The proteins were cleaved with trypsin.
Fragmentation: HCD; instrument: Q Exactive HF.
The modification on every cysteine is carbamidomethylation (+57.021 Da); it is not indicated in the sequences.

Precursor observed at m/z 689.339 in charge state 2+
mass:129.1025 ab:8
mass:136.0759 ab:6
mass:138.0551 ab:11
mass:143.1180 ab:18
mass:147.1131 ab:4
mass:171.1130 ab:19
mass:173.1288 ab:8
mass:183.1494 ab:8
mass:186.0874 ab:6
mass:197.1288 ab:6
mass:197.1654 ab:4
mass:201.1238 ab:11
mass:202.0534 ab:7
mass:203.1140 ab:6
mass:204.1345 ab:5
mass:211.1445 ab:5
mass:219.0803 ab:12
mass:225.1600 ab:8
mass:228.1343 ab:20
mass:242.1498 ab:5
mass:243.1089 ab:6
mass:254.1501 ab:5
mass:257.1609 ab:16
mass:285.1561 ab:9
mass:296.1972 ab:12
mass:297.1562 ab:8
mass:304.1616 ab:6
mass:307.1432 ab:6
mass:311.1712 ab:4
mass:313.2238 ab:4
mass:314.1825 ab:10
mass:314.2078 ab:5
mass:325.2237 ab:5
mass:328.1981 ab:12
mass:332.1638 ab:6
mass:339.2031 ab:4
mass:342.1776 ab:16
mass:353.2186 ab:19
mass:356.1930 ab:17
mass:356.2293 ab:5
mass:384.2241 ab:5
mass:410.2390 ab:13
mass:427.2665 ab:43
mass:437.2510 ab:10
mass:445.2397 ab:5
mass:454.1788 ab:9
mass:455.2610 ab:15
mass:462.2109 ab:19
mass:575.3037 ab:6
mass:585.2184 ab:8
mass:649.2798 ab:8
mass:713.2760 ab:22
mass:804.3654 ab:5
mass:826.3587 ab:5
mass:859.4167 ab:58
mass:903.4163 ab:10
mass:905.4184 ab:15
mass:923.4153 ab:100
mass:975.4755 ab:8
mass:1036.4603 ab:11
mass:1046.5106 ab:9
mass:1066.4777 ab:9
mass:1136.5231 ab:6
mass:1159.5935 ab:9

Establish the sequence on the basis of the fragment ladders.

With a charge of 2+, the precursor at m/z 689.339 amounts to 1376.663 Da as a neutral molecule.

In the y series, reading runs from the C-terminus and begins at water plus a proton (19.018):
y1 147.1131: +128.0953 = K
y2 307.1432: +160.0301 = C(+57.02)
y3 454.1788: +147.0356 = M(+15.99)
y4 585.2184: +131.0396 = M
y? 713.2760: +128.0576 = tentatively Q, or A + G, order unknown
y? 826.3587: +113.0827 = L/I
y? 923.4153: +97.0566 = P
y? 1136.5231: +213.1078 = tentatively G + R, or N + V, order unknown
Step from the final y ion to the whole peptide (MH+): 241.15 = tentatively L/I + Q, order unknown

b series, N-terminal residue first, counted from a proton (1.007):
b2 171.1130: +170.1057 = tentatively A + V, or G + L/I, order unknown
b3 242.1498: +71.0368 = A
b? 356.1930: +114.0432 = a mass that would fit N, or G + G
b? 455.2610: +99.0680 = V

Partial sequence: [170.1057]A[114.0432]VPL[128.0576]MM[Oxidation]CK. Leu and Ile weigh the same, so both are written L.

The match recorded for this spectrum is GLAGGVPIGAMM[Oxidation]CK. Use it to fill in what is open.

The gap of 170.1057 is GL, calculated 170.106.
The gap of 114.0432 is GG, calculated 114.043.
The gap of 128.0576 is GA, calculated 128.059.
Calculated mass 1376.661 Da; observed 1376.663 Da.

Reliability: 0.95
Peak annotations: 129.10 (y_1-H2O); 143.12 (a_2); 147.11 (y_1); 171.11 (b_2); 186.09 (int AGG); 242.15 (b_3); 254.15 (int GVP); 285.16 (int AGGV); 307.14 (y_2); 311.17 (int GGVP); 328.20 (a_5); 339.20 (int PIGA); 356.19 (b_5); 427.27 (a_6); 437.25 (b_6-H2O); 454.18 (y_3); 455.26 (b_6); 462.21 (y_8^2); 585.22 (y_4); 649.28 (y_6-CH4SO); 713.28 (y_6); 826.36 (y_7); 859.42 (y_8-CH4SO); 923.42 (y_8); 1136.52 (y_11)